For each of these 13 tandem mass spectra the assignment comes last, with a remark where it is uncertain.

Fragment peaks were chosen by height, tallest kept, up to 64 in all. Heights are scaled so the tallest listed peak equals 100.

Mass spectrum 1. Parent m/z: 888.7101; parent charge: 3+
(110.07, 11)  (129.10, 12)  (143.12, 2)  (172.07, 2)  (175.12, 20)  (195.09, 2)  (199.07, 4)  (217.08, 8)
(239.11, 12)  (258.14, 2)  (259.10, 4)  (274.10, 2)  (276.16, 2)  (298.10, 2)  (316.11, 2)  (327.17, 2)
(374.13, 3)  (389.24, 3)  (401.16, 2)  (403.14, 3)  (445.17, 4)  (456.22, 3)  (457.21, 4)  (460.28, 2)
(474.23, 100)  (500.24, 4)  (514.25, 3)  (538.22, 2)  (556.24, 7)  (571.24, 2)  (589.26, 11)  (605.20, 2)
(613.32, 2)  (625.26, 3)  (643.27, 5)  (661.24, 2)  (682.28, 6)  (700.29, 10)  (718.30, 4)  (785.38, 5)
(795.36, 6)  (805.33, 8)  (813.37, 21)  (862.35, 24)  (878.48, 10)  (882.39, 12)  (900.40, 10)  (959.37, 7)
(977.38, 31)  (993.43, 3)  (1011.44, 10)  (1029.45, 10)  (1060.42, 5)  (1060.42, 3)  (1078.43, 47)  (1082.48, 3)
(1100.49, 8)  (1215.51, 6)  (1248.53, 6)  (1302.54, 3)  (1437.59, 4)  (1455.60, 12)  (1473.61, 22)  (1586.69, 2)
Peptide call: HTSTESGLSEADSNGLTN(+0.98)GSEDPSDR
Probability: 99%
Lower-ranked matches: none close
Calculated monoisotopic mass: 2663.1067 Da
Mass error: +0.7 ppm
Protein: Septin (LOC118274565, A0A9R0EP33)
Precursor neutral mass: 2663.108 Da
Order not shown by the fragments: H1-T2, S3-E5, P23-D25
Assigned peaks:
110.07: Imm-H
172.07: NG internal
175.12: y1
199.07: ES-H2O internal
217.08: ES internal
239.11: b2
258.14: SGL internal
259.10: SNG internal
274.10: ESG internal
298.10: EAD-H2O internal
316.11: EAD internal
374.13: DSNG internal
403.14: SEAD internal
456.22: y4-H2O
457.21: y4-NH3
474.23: y4
538.22: b5-H2O
556.24: b5
589.26: y5
625.26: b6-H2O
643.27: b6
682.28: b7-H2O
700.29: b7
718.30: y6
785.38: a8
795.36: b8-H2O
805.33: y7
813.37: b8
862.35: y8
882.39: b9-H2O
900.40: b9
959.37: y9-H2O
977.38: y9
1011.44: y20^2
1029.45: b10
1060.42: y10-H2O
1078.43: y10
1082.48: b11-H2O
1100.49: b11
1215.51: b12
1248.53: y12
1302.54: b13
1455.60: b15-H2O
1473.61: b15
1586.69: b16

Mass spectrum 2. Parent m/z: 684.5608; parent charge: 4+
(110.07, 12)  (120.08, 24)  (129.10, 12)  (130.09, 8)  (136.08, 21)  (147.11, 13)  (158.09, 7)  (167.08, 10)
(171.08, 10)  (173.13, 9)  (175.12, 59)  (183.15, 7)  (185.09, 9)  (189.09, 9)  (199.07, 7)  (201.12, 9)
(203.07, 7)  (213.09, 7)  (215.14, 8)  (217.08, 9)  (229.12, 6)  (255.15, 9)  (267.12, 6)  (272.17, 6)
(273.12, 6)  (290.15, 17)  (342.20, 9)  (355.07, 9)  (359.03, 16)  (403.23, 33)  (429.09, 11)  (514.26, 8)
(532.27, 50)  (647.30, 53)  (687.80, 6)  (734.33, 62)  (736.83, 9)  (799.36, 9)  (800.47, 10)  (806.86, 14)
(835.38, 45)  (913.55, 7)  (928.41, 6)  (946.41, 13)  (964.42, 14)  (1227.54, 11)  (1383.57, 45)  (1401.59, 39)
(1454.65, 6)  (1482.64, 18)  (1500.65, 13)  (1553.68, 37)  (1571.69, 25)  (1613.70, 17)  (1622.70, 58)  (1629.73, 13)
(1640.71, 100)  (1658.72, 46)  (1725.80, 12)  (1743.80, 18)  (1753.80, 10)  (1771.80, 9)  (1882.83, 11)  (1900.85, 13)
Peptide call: ESVDTLGQLQYEVASIETSDELDR and a calcium ion in place of two protons (+37.947 Da), position not fixed by the fragments
Probability: 90%
Lower-ranked matches: none close
Precursor neutral mass: 2734.214 Da
Assigned peaks:
136.08: Imm-Y
158.09: y1-NH3
173.13: SI-CO internal
175.12: y1
189.09: a2
199.07: b2-H2O
201.12: SI internal
203.07: SD internal
215.14: TL internal
217.08: b2
229.12: EV internal
273.12: y2-NH3
290.15: y2
403.23: y3
514.26: y4-H2O
532.27: y4
647.30: y5
734.33: y6
835.38: y7
946.41: y8-H2O
964.42: y8
1383.57: b12-H2O
1401.59: b12
1482.64: b13-H2O
1500.65: b13
1553.68: b14-H2O
1571.69: b14
1640.71: b15-H2O
1658.72: b15
1743.80: a16
1753.80: b16-H2O
1771.80: b16
1882.83: b17-H2O
1900.85: b17

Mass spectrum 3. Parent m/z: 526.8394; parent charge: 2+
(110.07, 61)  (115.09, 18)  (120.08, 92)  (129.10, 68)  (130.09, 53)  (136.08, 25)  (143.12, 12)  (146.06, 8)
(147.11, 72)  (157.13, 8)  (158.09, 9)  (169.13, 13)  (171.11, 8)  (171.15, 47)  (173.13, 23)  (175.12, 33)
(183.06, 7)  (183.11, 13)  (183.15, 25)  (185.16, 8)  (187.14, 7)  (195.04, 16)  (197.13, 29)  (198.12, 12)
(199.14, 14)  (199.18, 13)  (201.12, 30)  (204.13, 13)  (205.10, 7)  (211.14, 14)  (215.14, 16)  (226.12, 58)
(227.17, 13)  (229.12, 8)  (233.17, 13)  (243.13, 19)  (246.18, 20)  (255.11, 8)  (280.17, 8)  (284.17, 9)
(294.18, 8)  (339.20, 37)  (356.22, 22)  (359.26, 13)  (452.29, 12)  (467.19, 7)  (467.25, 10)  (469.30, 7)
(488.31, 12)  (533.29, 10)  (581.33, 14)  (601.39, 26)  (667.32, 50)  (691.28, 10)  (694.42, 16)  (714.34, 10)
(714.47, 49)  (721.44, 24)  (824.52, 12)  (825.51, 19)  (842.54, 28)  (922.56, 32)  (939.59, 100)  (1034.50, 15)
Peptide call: LPQLLELVK
Probability: 70%
Lower-ranked matches: something unlisted (prob. 30%)
Precursor neutral mass: 1051.664 Da
Assigned peaks:
129.10: y1-H2O
130.09: y1-NH3
147.11: y1
183.15: a2
211.14: b2
246.18: y2
339.20: b3
356.22: LLE internal
359.26: y3
452.29: b4
469.30: LLEL internal
488.31: y4
581.33: PQLLE internal
601.39: y5
694.42: b6
714.47: y6
824.52: y7-H2O
825.51: y7-NH3
842.54: y7
922.56: y8-NH3
939.59: y8

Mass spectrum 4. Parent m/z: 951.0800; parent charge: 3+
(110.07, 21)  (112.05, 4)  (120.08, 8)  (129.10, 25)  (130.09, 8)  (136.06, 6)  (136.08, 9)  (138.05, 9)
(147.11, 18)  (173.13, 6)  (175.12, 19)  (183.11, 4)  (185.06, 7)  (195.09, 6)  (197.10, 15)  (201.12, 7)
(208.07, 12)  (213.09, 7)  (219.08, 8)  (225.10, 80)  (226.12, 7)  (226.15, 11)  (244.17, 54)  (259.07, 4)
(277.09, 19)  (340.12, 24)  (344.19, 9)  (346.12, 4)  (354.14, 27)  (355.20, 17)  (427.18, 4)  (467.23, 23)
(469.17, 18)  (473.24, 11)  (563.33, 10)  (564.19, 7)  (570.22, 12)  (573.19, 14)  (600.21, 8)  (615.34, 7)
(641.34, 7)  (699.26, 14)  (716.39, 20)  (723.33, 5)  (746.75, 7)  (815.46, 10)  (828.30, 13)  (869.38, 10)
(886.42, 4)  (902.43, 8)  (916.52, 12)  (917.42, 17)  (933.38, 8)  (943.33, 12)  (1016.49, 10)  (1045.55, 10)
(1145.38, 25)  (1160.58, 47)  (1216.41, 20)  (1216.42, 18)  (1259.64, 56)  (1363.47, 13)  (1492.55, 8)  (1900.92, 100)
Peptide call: SHDETEEDSDAM(+15.99)EVVDETVTNKEPK with an M+1 precursor
Probability: 99%
Lower-ranked matches: none close
Calculated monoisotopic mass: 2849.2033 Da
Precursor neutral mass: 2850.218 Da (M+1 peak)
Order not shown by the fragments: S1-H2, S9-D10, N21-E23
Assigned peaks:
110.07: Imm-H
129.10: y1-H2O
130.09: y1-NH3
147.11: y1
173.13: TV-CO internal
183.11: TV-H2O internal
197.10: a2
201.12: TV internal
219.08: AM(+15.99) internal
225.10: b2
226.15: y2-H2O
244.17: y2
259.07: M(+15.99)E-H2O internal
277.09: M(+15.99)E internal
340.12: b3
344.19: TNK internal
346.12: DET internal
355.20: y3-H2O
469.17: b4
473.24: TNKE internal
564.19: b10-H2O^2
570.22: b5
573.19: b10^2
615.34: y5
699.26: b6
716.39: y6
746.75: b13^2
815.46: y7
828.30: b7
916.52: y8
943.33: b8
1045.55: y9
1145.38: b10
1160.58: y10
1216.42: b11
1259.64: y11
1363.47: b12

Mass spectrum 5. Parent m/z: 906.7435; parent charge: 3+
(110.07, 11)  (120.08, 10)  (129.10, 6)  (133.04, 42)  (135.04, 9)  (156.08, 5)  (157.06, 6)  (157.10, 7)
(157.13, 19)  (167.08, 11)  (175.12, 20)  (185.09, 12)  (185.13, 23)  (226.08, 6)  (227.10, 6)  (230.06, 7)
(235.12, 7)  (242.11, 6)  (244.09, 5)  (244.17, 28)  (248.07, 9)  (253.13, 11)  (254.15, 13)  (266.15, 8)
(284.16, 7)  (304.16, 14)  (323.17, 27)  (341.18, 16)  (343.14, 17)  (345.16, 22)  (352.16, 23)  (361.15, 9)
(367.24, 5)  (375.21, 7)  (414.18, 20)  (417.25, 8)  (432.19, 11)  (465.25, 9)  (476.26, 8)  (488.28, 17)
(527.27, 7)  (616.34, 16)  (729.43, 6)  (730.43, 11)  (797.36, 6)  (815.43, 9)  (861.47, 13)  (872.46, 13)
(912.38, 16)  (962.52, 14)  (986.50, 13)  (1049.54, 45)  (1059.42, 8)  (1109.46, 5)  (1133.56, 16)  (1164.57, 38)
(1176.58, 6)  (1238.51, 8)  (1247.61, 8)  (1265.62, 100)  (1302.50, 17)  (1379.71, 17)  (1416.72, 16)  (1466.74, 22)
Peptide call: DVHIW(+31.99)NDM(+15.99)NEPSVFNGPEITMPK
Probability: 85%
Lower-ranked matches: something unlisted (prob. 15%)
Calculated monoisotopic mass: 2717.2102 Da
Mass error: -0.5 ppm
Precursor neutral mass: 2717.209 Da
Order not shown by the fragments: D1-H3, W5-N6, N9-E10, P11-V13, P17-I19, P22-K23
Assigned peaks:
110.07: Imm-H
120.08: Imm-F
129.10: y1-H2O
244.17: y2
266.15: PSV-H2O internal
284.16: PSV internal
352.16: b3
375.21: y3
465.25: b4
476.26: y4
797.36: b6
815.43: y7
872.46: y8
912.38: b7
986.50: y9
1059.42: b8
1109.46: b9-CH4SO
1133.56: y10
1238.51: b10-CH4SO
1302.50: b10
1416.72: y13

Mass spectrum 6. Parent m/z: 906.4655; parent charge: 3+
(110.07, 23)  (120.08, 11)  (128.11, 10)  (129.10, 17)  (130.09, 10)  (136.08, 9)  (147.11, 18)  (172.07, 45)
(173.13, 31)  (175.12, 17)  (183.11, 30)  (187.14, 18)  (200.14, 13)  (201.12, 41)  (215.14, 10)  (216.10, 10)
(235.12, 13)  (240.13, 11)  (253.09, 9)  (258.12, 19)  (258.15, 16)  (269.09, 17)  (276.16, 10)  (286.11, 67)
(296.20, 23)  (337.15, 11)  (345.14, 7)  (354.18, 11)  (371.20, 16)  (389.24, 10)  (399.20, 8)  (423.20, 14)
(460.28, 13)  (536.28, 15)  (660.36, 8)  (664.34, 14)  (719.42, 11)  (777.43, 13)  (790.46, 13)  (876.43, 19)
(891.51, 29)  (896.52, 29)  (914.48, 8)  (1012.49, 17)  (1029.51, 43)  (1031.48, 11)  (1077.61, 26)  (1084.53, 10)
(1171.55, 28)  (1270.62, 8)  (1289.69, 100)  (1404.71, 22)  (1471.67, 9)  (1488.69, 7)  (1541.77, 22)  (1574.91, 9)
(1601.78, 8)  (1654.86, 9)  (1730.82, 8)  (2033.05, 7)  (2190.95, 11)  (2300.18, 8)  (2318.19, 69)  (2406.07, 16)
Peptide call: GNNIPTSHIQLHDPDSVTAAVNIFR with an M+1 precursor
Probability: 99%
Lower-ranked matches: none close
Calculated monoisotopic mass: 2715.3729 Da
Precursor neutral mass: 2716.375 Da (M+1 peak)
Order not shown by the fragments: G1-N2, P5-S7, H8-Q10, P14-D15, S16-V17, A20-V21, N22-F24
Assigned peaks:
110.07: Imm-H
120.08: Imm-F
172.07: b2
173.13: VT-CO internal
175.12: y1
183.11: VT-H2O internal
201.12: VT internal
253.09: HD internal
258.12: a3
269.09: b3-NH3
286.11: b3
371.20: a4
399.20: b4
423.20: PTSH internal
536.28: PTSHI internal
664.34: PTSHIQ internal
719.42: y6
790.46: y7
891.51: y8
1077.61: y10
1084.53: b21^2
1289.69: y12
1404.71: y13
1541.77: y14
1654.86: y15
2033.05: y18
2300.18: y21-H2O
2318.19: y21

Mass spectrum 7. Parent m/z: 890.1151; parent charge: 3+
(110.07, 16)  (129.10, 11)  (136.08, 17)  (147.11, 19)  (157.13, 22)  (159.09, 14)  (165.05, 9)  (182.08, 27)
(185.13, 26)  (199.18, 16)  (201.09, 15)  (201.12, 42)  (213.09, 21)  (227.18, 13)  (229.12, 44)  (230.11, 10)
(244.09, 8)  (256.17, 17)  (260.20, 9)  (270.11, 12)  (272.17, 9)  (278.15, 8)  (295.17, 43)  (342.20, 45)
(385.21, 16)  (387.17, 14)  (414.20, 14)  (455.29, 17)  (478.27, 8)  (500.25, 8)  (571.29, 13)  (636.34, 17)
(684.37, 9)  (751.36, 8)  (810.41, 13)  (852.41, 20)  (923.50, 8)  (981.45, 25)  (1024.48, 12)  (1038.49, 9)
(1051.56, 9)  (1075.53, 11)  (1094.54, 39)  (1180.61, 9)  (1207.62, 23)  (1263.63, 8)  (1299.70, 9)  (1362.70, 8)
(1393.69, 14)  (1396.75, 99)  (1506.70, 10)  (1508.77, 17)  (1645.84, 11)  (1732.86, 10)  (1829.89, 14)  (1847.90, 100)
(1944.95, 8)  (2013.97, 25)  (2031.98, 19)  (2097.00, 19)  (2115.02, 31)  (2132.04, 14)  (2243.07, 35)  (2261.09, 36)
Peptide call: DLLLMSHLQETVQHSDPSTQILY
Probability: 99%
Lower-ranked matches: none close
Calculated monoisotopic mass: 2667.3214 Da
Mass error: +0.8 ppm
Precursor neutral mass: 2667.323 Da
Order not shown by the fragments: D1-L2, M5-H7, T11-Q13, T19-Q20
Assigned peaks:
110.07: Imm-H
136.08: Imm-Y
182.08: y1
199.18: LL-CO internal
201.12: a2
213.09: DP internal
227.18: LL internal
229.12: b2
230.11: TQ internal
295.17: y2
342.20: b3
414.20: PSTQ internal
455.29: b4
810.41: b7
923.50: b8
1051.56: b9
1180.61: b10
1263.63: b11-H2O
1362.70: b12-H2O
1508.77: b13
1645.84: b14
1732.86: b15
1829.89: b16-H2O
1847.90: b16
1944.95: b17
2013.97: b18-H2O
2031.98: b18
2115.02: b19-H2O
2243.07: b20-H2O
2261.09: b20

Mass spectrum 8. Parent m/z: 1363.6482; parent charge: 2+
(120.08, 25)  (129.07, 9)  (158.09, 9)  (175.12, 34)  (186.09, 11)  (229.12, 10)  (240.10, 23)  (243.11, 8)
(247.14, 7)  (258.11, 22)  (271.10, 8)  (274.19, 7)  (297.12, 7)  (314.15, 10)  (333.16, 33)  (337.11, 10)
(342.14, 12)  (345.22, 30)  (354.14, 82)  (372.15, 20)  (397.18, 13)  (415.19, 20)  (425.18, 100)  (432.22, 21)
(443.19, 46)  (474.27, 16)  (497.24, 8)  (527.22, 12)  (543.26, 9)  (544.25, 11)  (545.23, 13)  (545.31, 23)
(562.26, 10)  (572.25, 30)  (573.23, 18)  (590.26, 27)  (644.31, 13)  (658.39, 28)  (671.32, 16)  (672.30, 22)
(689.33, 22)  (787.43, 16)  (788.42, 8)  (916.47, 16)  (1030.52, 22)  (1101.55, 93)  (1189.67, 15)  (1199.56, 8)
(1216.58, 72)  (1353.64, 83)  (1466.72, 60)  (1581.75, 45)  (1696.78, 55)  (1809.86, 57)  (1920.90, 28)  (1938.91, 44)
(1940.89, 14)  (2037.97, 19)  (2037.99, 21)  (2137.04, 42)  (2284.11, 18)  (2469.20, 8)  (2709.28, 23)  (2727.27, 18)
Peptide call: no confident match
Precursor neutral mass: 2725.282 Da

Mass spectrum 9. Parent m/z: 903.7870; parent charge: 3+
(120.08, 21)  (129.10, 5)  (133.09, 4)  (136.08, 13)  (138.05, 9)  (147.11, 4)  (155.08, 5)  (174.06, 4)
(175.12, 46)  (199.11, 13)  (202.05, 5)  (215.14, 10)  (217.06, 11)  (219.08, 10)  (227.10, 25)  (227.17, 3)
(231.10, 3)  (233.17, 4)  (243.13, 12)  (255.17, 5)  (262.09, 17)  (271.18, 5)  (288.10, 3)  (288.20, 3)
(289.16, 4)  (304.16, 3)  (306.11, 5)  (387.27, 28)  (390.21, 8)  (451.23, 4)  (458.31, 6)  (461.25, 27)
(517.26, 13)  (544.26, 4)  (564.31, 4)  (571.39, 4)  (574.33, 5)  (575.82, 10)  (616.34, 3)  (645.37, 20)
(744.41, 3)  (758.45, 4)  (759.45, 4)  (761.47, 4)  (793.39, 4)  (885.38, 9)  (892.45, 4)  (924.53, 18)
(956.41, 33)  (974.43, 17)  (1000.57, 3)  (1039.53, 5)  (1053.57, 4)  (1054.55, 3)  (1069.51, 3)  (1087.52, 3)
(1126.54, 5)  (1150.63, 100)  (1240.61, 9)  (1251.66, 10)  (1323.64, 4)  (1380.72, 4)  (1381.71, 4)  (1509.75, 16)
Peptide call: M(+15.99)NPQSDLTALLEETPEYW(+3.99)LGLIR
Probability: 90%
Lower-ranked matches: none close
Calculated monoisotopic mass: 2708.3367 Da
Mass error: +0.9 ppm
Precursor neutral mass: 2708.339 Da
Order not shown by the fragments: M1-N2, P3-A9, G20-L21
Assigned peaks:
136.08: Imm-Y
175.12: y1
199.11: TP internal
215.14: LT internal
227.10: PE internal
227.17: LL internal
231.10: ET internal
243.13: LE internal
262.09: b2
271.18: y2-NH3
288.20: y2
458.31: y4
571.39: y5
575.82: y9^2
761.47: y6
885.38: b8-H2O
924.53: y7
956.41: b9-H2O
974.43: b9
1053.57: y8
1069.51: b10-H2O
1087.52: b10
1150.63: y9
1251.66: y10
1380.72: y11
1509.75: y12

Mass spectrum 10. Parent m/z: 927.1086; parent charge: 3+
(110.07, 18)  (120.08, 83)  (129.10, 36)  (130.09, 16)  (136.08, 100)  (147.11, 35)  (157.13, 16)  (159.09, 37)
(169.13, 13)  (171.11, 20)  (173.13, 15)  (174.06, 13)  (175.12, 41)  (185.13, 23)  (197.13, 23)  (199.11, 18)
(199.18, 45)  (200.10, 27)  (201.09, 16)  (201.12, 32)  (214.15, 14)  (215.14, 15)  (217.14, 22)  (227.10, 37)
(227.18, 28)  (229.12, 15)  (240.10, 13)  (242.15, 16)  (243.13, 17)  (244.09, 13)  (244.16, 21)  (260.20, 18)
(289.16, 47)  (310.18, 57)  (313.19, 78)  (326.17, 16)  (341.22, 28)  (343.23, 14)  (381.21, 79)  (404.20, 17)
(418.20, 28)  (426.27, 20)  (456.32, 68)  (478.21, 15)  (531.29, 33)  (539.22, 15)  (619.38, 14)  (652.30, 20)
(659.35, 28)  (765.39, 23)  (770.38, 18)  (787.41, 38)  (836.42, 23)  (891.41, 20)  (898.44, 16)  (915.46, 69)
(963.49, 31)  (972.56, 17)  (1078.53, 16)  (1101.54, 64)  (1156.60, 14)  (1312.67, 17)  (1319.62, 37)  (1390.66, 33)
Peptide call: GNHETLLAQGGFYASMWQQQLENR with an M+1 precursor
Probability: 99%
Lower-ranked matches: none close
Calculated monoisotopic mass: 2777.2980 Da
Precursor neutral mass: 2778.304 Da (M+1 peak)
Order not shown by the fragments: G1-T5, Q9-G11, F12-Y13, S15-M16
Assigned peaks:
110.07: Imm-H
120.08: Imm-F
136.08: Imm-Y
157.13: LA-CO internal
159.09: Imm-W
175.12: y1
185.13: LA internal
197.13: TL-H2O internal
199.18: LL-CO internal
200.10: AQ internal
214.15: QL-CO internal
215.14: TL internal
227.18: LL internal
242.15: QL internal
244.09: EN internal
289.16: y2
313.19: LAQ internal
418.20: y3
426.27: LLAQ internal
531.29: y4
539.22: b5
652.30: b6
659.35: y5
765.39: b7
770.38: y6-NH3
787.41: y6
836.42: b8
898.44: y7-NH3
915.46: y7
1078.53: b11
1101.54: y8
1319.62: y10
1390.66: y11

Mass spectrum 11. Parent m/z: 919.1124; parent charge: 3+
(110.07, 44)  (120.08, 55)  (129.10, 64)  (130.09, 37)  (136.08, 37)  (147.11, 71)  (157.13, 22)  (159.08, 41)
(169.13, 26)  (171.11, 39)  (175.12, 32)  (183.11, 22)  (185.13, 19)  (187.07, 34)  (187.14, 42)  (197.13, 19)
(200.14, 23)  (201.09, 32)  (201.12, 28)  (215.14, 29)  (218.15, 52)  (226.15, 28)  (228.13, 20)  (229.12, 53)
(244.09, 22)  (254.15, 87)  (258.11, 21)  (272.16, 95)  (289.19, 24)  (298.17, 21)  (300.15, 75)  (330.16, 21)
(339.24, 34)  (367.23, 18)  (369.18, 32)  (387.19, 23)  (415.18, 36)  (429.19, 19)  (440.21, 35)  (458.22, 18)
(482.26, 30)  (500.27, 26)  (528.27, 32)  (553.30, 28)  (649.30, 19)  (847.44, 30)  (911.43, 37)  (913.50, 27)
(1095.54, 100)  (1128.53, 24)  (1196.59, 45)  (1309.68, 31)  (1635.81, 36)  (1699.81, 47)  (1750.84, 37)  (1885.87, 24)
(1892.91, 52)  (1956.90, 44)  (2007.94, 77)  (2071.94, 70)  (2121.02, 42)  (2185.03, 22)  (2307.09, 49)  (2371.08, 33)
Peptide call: LGTLDALDAADTEW(+31.99)ALRPYM(+15.99)NTAAK
Probability: 80%
Lower-ranked matches: something unlisted (prob. 20%)
Precursor neutral mass: 2754.315 Da
Assigned peaks:
129.10: y1-H2O
130.09: y1-NH3
136.08: Imm-Y
147.11: y1
171.11: b2
200.14: y2-H2O
201.12: y2-NH3
218.15: y2
254.15: b3-H2O
258.11: DAA internal
272.16: b3
289.19: y3
300.15: LDA internal
330.16: TLD internal
367.23: b4-H2O
387.19: GTLD internal
415.18: DALD internal
482.26: b5-H2O
500.27: b5
553.30: b6-H2O
847.44: y8-CH4SO
911.43: y8
1128.53: y20^2
1635.81: y14-CH4SO
1699.81: y14
1750.84: y15-CH4SO
1885.87: y16
1892.91: y17-CH4SO
1956.90: y17
2007.94: y18-CH4SO
2071.94: y18
2121.02: y19-CH4SO
2185.03: y19
2307.09: y21-CH4SO
2371.08: y21

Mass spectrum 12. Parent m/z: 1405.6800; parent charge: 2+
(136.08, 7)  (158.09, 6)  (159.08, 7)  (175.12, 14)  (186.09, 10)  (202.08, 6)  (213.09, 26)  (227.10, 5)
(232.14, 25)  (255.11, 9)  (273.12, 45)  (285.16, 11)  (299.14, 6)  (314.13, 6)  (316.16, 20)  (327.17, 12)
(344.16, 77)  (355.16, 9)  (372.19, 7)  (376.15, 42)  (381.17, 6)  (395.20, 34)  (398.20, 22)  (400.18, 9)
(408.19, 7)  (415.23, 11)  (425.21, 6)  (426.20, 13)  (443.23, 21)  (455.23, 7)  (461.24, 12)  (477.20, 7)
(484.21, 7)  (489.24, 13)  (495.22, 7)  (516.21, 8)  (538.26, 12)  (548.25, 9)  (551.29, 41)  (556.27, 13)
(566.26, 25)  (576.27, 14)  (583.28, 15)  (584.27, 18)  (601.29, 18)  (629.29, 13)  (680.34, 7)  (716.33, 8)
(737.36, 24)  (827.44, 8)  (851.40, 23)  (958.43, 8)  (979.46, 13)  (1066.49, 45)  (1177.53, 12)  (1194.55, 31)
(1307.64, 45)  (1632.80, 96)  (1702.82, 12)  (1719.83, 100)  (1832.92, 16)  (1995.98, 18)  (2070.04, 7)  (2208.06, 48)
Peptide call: ASNAVGTPDYISPEVLQSQNGEGVYGR with an M+2 precursor
Probability: 99%
Lower-ranked matches: none close
Calculated monoisotopic mass: 2807.3362 Da
Precursor neutral mass: 2809.345 Da (M+2 peak)
Order not shown by the fragments: A1-S2, G6-T7, P8-D9, P13-V15, G23-V24
Assigned peaks:
136.08: Imm-Y
158.09: y1-NH3
159.08: b2
175.12: y1
186.09: NA internal
202.08: SN internal
213.09: PD internal
227.10: PE internal
232.14: y2
255.11: b3-H2O
273.12: b3
285.16: NAV internal
314.13: TPD internal
316.16: a4
344.16: b4
372.19: SNAV internal
376.15: PDY internal
395.20: y3
415.23: a5
425.21: b5-H2O
426.20: b5-NH3
443.23: b5
461.24: YISP internal
489.24: PDYI internal
551.29: y5
576.27: PDYIS internal
583.28: b7-H2O
584.27: b7-NH3
601.29: b7
680.34: y6
737.36: y7
851.40: y8
958.43: b10-H2O
979.46: y9
1066.49: y10
1177.53: y11-NH3
1194.55: y11
1307.64: y12
1632.80: y15
1719.83: y16
1832.92: y17
1995.98: y18
2208.06: y20

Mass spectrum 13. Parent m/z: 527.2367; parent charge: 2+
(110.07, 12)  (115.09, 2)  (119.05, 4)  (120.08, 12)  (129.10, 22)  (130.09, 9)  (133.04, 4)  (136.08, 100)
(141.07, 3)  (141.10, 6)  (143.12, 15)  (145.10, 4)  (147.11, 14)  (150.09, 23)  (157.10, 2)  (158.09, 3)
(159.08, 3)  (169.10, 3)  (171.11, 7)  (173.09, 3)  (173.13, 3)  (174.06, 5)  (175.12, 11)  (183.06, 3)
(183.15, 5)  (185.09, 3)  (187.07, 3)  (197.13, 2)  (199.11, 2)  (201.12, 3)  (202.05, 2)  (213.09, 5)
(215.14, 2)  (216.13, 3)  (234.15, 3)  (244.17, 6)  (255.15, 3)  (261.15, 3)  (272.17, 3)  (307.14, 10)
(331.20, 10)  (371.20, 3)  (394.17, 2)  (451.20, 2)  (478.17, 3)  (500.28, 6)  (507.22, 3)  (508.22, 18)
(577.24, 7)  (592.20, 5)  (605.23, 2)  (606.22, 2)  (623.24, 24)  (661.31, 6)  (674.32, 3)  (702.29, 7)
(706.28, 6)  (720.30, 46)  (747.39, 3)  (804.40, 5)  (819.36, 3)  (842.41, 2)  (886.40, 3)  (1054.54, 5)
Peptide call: GLYPN(+0.98)GGSC(+57.02)K
Probability: 99%
Lower-ranked matches: none close
Calculated monoisotopic mass: 1052.4597 Da
Mass error: -0.8 ppm
Precursor neutral mass: 1052.459 Da
Order not shown by the fragments: G1-L2
Assigned peaks:
129.10: y1-H2O
130.09: y1-NH3
133.04: Imm-C(cam)
136.08: Imm-Y
143.12: a2
147.11: y1
171.11: b2
185.09: PN(+0.98)-CO internal
213.09: PN(+0.98) internal
307.14: y2
394.17: y3
451.20: y4
508.22: y5
605.23: y6-H2O
606.22: y6-NH3
623.24: y6
702.29: y7-H2O
720.30: y7

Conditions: The study covers Spodoptera frugiperda and Trichoplusia ni. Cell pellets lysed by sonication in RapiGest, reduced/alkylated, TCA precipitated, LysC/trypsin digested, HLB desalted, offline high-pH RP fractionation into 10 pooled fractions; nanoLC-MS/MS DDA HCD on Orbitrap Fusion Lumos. Digest: trypsin. Where isotope peaks gave a fragment's charge, it was converted to its singly charged m/z.